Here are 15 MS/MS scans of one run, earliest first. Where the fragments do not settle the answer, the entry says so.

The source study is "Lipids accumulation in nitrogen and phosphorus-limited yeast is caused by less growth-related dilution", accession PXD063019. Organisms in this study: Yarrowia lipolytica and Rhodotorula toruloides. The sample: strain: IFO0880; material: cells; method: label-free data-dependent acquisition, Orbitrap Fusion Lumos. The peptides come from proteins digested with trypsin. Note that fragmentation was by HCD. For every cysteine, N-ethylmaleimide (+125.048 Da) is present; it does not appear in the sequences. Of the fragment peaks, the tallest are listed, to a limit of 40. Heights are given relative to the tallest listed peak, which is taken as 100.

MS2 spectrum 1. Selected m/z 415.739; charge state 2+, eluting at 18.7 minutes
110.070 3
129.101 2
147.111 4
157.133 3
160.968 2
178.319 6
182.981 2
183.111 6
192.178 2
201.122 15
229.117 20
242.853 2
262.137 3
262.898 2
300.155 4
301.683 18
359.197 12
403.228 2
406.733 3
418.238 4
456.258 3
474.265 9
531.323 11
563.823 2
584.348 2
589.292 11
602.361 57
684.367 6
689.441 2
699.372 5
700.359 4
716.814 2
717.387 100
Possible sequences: {"IDALRDK": "95%"}
Backbone bonds with an ion: 6 of 6; Residues whose order the peaks leave open: none
Labelled peaks: 147.111 (y1), 262.137 (y2), 418.238 (y3), 531.323 (y4), 602.361 (y5), 301.683 (y5^2), 717.387 (y6), 359.197 (y6^2), 229.117 (b2), 300.155 (b3), 684.367 (b6), 129.101 (y1-H2O), 584.348 (y5-H2O), 699.372 (y6-H2O), 700.359 (y6-NH3), 201.122 (a2), 406.733 (prec-H2O^2), 456.258 (DALR internal)

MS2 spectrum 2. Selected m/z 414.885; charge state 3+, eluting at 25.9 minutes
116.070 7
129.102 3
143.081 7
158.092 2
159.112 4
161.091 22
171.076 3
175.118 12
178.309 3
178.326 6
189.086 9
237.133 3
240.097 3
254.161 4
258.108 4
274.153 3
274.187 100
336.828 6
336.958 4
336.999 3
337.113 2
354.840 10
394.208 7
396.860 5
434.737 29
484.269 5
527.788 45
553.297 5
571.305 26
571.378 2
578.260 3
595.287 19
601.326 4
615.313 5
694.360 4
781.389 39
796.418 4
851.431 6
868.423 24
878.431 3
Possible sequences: {"TSSVPRPEDVR": "99%"}
Backbone bonds with an ion: 7 of 10; Protein's organism: Rhodotorula toruloides; Residues whose order the peaks leave open: P5-R6, P7-D9
Labelled peaks: 175.118 (y1), 274.187 (y2), 615.313 (y5), 434.737 (y7^2), 484.269 (y8^2), 527.788 (y9^2), 571.305 (y10^2), 189.086 (b2), 158.092 (y1-NH3), 851.431 (y7-NH3), 171.076 (b2-H2O), 258.108 (b3-H2O), 161.091 (a2), 254.161 (PR internal), 595.287 (PRPED internal)

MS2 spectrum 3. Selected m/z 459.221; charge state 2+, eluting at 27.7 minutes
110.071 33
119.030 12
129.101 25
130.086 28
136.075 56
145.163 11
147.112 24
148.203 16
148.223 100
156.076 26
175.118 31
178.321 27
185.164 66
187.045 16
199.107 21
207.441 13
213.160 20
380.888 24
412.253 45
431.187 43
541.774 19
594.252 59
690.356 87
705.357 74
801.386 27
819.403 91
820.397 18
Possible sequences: no peptide assigned

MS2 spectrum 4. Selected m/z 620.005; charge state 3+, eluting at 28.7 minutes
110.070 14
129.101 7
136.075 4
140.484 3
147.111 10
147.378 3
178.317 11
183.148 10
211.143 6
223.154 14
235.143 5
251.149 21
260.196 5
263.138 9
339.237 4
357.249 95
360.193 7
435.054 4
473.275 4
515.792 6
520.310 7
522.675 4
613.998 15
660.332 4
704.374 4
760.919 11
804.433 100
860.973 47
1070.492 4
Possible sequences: {"HLSLSRPAPAPAQTQQR": "90%"}
Backbone bonds with an ion: 5 of 16; Protein's organism: Rhodotorula toruloides; Residues whose order the peaks leave open: S5-A10, P11-R17
Labelled peaks: 704.374 (y13^2), 760.919 (y14^2), 804.433 (y15^2), 860.973 (y16^2), 251.149 (b2), 515.792 (b10^2), 223.154 (a2), 613.998 (prec-H2O^3), 110.070 (immonium H)

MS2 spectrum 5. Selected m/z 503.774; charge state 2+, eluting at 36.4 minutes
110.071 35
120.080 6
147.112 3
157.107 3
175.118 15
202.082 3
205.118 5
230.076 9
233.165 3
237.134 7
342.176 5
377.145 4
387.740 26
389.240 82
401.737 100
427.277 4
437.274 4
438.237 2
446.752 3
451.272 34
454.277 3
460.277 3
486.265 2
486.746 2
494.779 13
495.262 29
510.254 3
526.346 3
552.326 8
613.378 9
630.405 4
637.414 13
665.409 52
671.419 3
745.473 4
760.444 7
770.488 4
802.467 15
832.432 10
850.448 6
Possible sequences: {"NDFSVLRR": "70%"}
Labelled peaks: 175.118 (y1), 630.405 (y5), 389.240 (y6^2), 446.752 (y7^2), 230.076 (b2), 377.145 (b3), 832.432 (b7), 157.107 (y1-H2O), 427.277 (y3-NH3), 526.346 (y4-NH3), 613.378 (y5-NH3), 760.444 (y6-NH3), 438.237 (y7-NH3^2), 202.082 (a2), 495.262 (prec-NH3^2), 120.080 (immonium F)

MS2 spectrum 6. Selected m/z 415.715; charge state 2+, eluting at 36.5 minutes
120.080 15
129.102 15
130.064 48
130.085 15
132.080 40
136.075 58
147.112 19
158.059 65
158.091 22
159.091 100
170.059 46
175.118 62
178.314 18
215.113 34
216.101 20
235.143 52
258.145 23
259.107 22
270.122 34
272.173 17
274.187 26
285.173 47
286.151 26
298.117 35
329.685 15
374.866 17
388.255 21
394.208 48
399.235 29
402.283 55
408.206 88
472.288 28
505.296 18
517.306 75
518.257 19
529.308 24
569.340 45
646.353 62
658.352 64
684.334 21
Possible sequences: none found

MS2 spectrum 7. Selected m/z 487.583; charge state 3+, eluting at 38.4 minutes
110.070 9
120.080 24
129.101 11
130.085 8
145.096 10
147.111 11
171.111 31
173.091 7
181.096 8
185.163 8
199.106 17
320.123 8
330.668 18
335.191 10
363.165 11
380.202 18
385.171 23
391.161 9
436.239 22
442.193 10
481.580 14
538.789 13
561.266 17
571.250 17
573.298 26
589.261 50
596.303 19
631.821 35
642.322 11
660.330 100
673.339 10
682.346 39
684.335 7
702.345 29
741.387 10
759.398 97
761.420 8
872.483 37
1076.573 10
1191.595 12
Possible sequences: {"LSQPFDLDNAVGGK": "40%"}
Labelled peaks: 147.111 (y1), 660.330 (y7), 330.668 (y7^2), 573.298 (b5), 129.101 (y1-H2O), 130.085 (y1-NH3), 642.322 (y7-H2O), 481.580 (prec-H2O^3), 120.080 (immonium F)

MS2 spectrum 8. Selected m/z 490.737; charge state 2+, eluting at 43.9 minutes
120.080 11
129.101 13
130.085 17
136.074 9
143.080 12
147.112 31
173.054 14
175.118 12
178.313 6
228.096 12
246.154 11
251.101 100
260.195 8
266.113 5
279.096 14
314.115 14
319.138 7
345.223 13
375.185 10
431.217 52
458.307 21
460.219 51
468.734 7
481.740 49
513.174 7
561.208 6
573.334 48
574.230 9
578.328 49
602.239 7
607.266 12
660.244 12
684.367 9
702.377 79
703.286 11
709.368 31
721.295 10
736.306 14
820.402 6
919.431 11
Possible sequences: {"DYEDLVAR": "98%"}
Backbone bonds with an ion: 6 of 7; Residues whose order the peaks leave open: D1-Y2
Labelled peaks: 175.118 (y1), 246.154 (y2), 345.223 (y3), 458.307 (y4), 573.334 (y5), 702.377 (y6), 279.096 (b2), 684.367 (y6-H2O), 251.101 (a2), 136.074 (immonium Y)

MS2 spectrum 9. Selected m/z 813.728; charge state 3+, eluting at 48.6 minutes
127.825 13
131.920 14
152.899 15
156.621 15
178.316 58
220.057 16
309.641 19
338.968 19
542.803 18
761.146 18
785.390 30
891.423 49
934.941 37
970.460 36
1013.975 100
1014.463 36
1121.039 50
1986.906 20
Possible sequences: {"TPTLSASPSFTSDRLNESQGSTR": "60%"}
Labelled peaks: 891.423 (y16^2), 934.941 (y17^2), 970.460 (y18^2), 1013.975 (y19^2), 1121.039 (y21^2)

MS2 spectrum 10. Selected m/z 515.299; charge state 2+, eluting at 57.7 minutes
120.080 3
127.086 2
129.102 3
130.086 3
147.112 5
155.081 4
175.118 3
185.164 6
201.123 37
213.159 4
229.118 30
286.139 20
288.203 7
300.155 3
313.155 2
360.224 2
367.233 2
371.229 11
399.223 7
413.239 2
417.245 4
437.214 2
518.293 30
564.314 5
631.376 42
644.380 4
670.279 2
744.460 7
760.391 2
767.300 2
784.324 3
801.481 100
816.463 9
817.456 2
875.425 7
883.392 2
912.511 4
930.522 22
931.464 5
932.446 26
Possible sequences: {"VEAILSELR": "40%", "EVAILSELR": "30%"}
The peaks leave doubt about the order of one residue pair.
Labelled peaks, assuming the first: 175.118 (y1), 288.203 (y2), 417.245 (y3), 801.481 (y7), 930.522 (y8), 229.118 (b2), 300.155 (b3), 413.239 (b4), 912.511 (y8-H2O), 201.123 (a2)

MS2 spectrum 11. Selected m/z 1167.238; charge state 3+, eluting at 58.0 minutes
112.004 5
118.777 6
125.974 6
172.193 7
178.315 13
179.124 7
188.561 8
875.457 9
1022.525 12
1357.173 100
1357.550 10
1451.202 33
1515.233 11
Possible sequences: {"AAVATGQGMPTLNEDQVAETSSLSSSNQSRPLPR": "60%"}
Labelled peaks: 1022.525 (y19^2), 1357.173 (y25^2), 1451.202 (y27^2), 1515.233 (y28^2)

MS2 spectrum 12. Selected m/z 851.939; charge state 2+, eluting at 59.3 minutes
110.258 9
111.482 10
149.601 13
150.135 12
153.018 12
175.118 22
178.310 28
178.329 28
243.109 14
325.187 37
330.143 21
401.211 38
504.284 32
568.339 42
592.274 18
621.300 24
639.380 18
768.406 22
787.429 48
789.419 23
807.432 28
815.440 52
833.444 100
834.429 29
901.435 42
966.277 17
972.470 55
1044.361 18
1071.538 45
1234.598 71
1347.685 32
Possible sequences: {"ANGLIYVAGENSIPER": "99%"}
Backbone bonds with an ion: 8 of 15; Residues whose order the peaks leave open: A1-G3, G9-I13, P14-E15
Labelled peaks: 175.118 (y1), 401.211 (y3), 901.435 (y8), 972.470 (y9), 1071.538 (y10), 1234.598 (y11), 1347.685 (y12), 243.109 (b3)

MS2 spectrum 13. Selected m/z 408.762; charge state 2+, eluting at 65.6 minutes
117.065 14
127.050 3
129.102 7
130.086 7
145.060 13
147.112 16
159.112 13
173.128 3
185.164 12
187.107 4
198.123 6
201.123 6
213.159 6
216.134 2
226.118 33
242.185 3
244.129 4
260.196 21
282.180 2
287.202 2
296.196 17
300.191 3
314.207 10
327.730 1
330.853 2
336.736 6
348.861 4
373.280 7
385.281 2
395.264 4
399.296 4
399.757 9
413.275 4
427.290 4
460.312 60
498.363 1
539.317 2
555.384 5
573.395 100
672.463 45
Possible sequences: {"GSVLSLLK": "98%"}
Backbone bonds with an ion: 6 of 7; Residues whose order the peaks leave open: G1-S2
Labelled peaks: 147.112 (y1), 260.196 (y2), 373.280 (y3), 460.312 (y4), 573.395 (y5), 287.202 (y5^2), 672.463 (y6), 336.736 (y6^2), 145.060 (b2), 244.129 (b3), 129.102 (y1-H2O), 130.086 (y1-NH3), 242.185 (y2-H2O), 555.384 (y5-H2O), 327.730 (y6-H2O^2), 127.050 (b2-H2O), 226.118 (b3-H2O), 539.317 (b6-H2O), 117.065 (a2), 216.134 (a3), 399.757 (prec-H2O^2), 159.112 (SV-CO internal), 173.128 (LS-CO internal), 185.164 (VL-CO internal), 187.107 (SV internal), 201.123 (LS internal), 213.159 (VL internal), 282.180 (SVL-H2O internal), 296.196 (LSL-H2O internal), 300.191 (SVL internal), 314.207 (LSL internal), 413.275 (VLSL internal), 427.290 (LSLL internal)

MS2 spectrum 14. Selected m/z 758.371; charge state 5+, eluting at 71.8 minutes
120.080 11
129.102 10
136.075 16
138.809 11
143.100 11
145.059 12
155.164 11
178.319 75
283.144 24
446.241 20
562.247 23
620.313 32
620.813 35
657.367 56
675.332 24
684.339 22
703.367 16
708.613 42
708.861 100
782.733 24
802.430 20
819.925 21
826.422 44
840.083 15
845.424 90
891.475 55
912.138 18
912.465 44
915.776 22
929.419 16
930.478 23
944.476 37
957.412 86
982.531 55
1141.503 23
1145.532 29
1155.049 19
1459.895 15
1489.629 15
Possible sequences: {"SGSQQHFGGAPSIGMLSQHELASLQGYQPHPGTLGGR": "90%"}
Backbone bonds with an ion: 12 of 36; Residues whose order the peaks leave open: S1-G2, S3-A10, L16-L21, A22-L24, G26-Q28, P29-H30, P31-R37
Labelled peaks: 657.367 (y7), 891.475 (y9), 446.241 (y9^2), 620.313 (y12^2), 684.339 (y13^2), 819.925 (y16^2), 782.733 (y22^3), 826.422 (y23^3), 845.424 (y24^3), 912.138 (y26^3), 944.476 (y27^3), 145.059 (b2), 957.412 (b10), 1141.503 (b12), 675.332 (y13-H2O^2), 562.247 (b12-H2O^2), 1145.532 (b23-H2O^2), 929.419 (a10), 120.080 (immonium F), 136.075 (immonium Y), 620.813 (y12^2 iso1), 912.465 (y26^3 iso1)

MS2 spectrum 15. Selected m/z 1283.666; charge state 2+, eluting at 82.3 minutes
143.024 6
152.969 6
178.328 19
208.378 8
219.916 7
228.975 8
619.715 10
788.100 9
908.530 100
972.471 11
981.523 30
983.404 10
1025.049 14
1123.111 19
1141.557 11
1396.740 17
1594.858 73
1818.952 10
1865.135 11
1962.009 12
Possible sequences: {"SSFPVSPAAQPTPDYLPPGLGLAQR": "90%"}
Backbone bonds with an ion: 6 of 24; Protein's organism: Rhodotorula toruloides; Residues whose order the peaks leave open: S1-F3, P4-V5, P7-Q10, P11-T12, P13-L16, P17-R25
Labelled peaks: 908.530 (y9), 1396.740 (y13), 1594.858 (y15), 1962.009 (y19), 981.523 (y19^2), 1025.049 (y20^2), 1123.111 (y22^2), 972.471 (b10)